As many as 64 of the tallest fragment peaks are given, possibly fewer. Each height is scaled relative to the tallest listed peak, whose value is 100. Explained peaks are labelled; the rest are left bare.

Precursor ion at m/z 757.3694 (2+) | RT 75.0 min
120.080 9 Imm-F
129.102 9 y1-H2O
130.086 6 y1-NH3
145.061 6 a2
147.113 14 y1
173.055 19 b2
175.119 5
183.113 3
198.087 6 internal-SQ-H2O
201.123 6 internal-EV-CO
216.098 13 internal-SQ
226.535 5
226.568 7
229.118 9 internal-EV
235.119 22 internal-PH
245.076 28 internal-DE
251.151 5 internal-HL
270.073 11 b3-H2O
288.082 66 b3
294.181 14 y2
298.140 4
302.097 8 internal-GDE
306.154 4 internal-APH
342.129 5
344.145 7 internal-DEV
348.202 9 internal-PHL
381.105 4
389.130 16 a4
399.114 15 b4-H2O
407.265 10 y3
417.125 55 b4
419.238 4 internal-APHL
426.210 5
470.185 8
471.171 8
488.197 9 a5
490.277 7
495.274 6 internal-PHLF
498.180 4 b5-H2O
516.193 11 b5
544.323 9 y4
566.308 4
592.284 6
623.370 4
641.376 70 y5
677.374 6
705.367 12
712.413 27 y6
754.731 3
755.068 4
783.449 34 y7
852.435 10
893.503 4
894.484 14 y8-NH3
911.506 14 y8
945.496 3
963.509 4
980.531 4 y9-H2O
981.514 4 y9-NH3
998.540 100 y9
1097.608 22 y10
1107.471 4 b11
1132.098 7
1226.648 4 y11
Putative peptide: DGDEVSQAAPHLFK
Certainty: toss-up
Also possible: DGDEVSQAAPHIFK [toss-up]
These differ only by I and L, which have the same mass.
Precursor neutral mass: 1512.724 Da

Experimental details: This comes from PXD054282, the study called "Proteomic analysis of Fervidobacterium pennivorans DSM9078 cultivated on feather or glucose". The sample material stems from Fervidobacterium pennivorans DSM 9078. Sample conditions: strain: DSM 9078; genome: CP003260. Proteins were subjected to digestion with trypsin. Instrument used: Orbitrap Exploris 480.